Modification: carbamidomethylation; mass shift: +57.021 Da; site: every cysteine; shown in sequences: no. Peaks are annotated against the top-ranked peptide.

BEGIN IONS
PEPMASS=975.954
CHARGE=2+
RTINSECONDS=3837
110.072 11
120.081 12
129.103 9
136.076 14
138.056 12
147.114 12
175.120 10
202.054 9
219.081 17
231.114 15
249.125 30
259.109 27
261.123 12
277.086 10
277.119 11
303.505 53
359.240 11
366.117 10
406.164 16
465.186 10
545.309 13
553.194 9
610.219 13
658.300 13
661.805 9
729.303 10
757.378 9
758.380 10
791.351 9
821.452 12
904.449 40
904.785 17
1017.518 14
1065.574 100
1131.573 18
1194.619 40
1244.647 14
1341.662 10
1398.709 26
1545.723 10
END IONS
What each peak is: y1 +R = 175.120, y3 +LA = 359.240, y5 +AD = 545.309, y7 +YI = 821.452, y9 +PF = 1065.574, y10 +E = 1194.619, y12 +GF = 1398.709, b2 +(+42.01)-AY = 277.119, b3 +E = 406.164, b4 +M(+15.99) = 553.194, b5 +G = 610.219, b2-H2O = 259.109, a2 = 249.125, int EM(+15.99) = 277.086, immonium F = 120.081, immonium Y = 136.076
Possible identities:
1. (+42.01)-AYEM(+15.99)GFEPFYIADLAR - high, 85%
Molecular formula: C91H127N19O27S
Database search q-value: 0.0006
From protein: Dipicolinate synthase subunit DpsA (dpsA, A0ABT6TH50)
Neutral mass: 1949.893 Da
Order taken from the database: A1-Y2, P8-F9, Y10-I11, A12-D13, L14-A15

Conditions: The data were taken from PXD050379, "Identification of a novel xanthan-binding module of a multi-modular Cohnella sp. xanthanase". Derived from Cohnella sp. The sample: strain: 56 VKM B-36720; genome: JAZDQE000000000; material: culture supernatant (secretome); extract: in-gel tryptic digest. Proteolytic enzyme: trypsin. Mass spectrometer Q Exactive HF, fragmentation HCD.